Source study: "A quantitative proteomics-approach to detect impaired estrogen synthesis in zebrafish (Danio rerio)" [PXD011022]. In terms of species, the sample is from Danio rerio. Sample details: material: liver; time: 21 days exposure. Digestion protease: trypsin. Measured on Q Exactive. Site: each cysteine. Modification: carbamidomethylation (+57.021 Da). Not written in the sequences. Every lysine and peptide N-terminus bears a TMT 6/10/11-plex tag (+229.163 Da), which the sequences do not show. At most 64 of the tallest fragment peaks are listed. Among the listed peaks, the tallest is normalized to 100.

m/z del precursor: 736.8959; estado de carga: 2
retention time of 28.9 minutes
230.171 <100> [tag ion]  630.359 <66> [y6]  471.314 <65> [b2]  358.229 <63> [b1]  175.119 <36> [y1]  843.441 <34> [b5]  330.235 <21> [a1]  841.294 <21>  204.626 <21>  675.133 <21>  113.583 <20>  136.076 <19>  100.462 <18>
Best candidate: QLQEDLAAAER 0.90
Molecular formula: C59[13C]4H106N17[15N]O22
Theoretical neutral mass: 1471.7834 Da
Source protein: Myosin-11a isoform X1 (myh11a, A0A8M9QFE6)
Organism: Danio rerio
Measured neutral mass: 1471.777 Da
Cleavage: one end was not made by the enzyme